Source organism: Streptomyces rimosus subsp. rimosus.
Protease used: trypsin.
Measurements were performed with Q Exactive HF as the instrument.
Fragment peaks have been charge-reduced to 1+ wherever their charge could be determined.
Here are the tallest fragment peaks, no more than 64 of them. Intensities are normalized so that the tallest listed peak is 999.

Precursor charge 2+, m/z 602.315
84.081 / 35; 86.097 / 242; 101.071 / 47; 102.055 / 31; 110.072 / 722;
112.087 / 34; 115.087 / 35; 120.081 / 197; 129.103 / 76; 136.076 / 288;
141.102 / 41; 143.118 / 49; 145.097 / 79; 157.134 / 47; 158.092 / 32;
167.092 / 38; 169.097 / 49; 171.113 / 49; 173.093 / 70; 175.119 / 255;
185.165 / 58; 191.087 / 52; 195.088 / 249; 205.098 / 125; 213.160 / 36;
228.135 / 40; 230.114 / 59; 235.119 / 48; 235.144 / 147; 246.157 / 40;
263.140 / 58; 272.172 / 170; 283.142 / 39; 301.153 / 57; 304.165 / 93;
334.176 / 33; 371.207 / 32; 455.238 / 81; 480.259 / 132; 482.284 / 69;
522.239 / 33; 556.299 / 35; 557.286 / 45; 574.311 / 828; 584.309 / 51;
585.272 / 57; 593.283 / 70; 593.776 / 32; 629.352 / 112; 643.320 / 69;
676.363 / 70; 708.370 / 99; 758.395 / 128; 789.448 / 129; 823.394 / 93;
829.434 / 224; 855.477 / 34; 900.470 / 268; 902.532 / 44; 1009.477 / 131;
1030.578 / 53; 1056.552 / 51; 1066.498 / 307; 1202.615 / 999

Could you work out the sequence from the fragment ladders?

Precursor record: m/z 602.315 | charge 2+ | neutral mass 1202.615 Da.

y series, reading in from the C-terminus, initial value water plus a proton (19.018):
y1 175.119: +156.101 = R
y? 482.284: +307.165 = a gap of unknown composition
y? 629.352: +147.068 = F
y? 758.395: +129.043 = E
y? 829.434: +71.039 = A
y? 900.470: +71.036 = A
y? 1056.552: +156.082 = possibly R, or G + V (order not shown)
Mass difference, last y ion to MH+: 147.07 = F

b series, reading in from the N-terminus, initial value a proton (1.007):
b2 205.098: +204.091 = possibly F + G (order not shown)
b3 304.165: +99.067 = V

Between the cleavages of b 205.098 and y 1056.552, by the precursor mass: 57.02 = G

These singly charged ions give only part of the sequence: FGVAAEF<gap 307.165>R.

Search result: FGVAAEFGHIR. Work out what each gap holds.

- GHI: calculated 307.164, observed 307.165
Its calculated mass is 1202.620 Da, and the precursor gives 1202.615.

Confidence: near certain
Peak identities: L/I immonium at 86.097, E immonium at 102.055, H immonium at 110.072, R-NH3 immonium at 112.087, F immonium at 120.081, y1-NH3 at 158.092, y1 at 175.119, b2 at 205.098, GVA internal at 228.135, b3 at 304.165, FGHI internal at 455.238, y4 at 482.284, y5 at 629.352, y6 at 758.395, y7 at 829.434, y8 at 900.470, y10 at 1056.552